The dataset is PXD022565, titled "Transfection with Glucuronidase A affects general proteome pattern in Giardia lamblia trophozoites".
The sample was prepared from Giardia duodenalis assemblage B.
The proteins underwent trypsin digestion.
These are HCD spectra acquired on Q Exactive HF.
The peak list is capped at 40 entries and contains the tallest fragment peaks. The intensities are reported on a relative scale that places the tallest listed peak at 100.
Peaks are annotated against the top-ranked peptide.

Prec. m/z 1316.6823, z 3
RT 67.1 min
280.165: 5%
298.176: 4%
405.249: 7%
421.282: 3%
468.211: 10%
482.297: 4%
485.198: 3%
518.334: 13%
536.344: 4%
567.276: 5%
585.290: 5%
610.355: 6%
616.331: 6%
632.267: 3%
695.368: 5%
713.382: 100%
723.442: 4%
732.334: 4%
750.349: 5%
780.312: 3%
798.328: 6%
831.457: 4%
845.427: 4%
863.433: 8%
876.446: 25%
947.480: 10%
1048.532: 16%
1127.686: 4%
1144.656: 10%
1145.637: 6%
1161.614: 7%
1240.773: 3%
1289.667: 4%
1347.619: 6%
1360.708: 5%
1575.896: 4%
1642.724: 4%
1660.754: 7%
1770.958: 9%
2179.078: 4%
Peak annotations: PVT-H2O internal at 280.165 | PVT internal at 298.176 | PPPL internal at 405.249 | PPLL internal at 421.282 | PPSAD internal at 468.211 | PVTLA internal at 482.297 | PTDGN internal at 485.198 | PPPLL internal at 518.334 | PPSADV internal at 567.276 | PVTLAQ internal at 610.355 | y6 at 616.331 | y7-H2O at 695.368 | y7 at 713.382 | b8-H2O at 845.427 | b8 at 863.433 | y8 at 876.446 | y9 at 947.480 | y10 at 1048.532 | y22^2 at 1144.656 | y11 at 1161.614 | y12 at 1289.667 | b13 at 1347.619 | y13 at 1360.708 | b16-H2O at 1642.724 | b16 at 1660.754 | y17 at 1770.958
Putative peptide: LEALSAMFPTDGNPESPPPLLPVTLAQLTAYPPSADVK (probable)
Mass error: -0.7 ppm
Cleavages seen: 12 of 37
Observed mass: 3947.025 Da
Residues the ladder does not order: L1-F8, P9-N13, P14-S16, P17-L21, P22-L25, P33-K38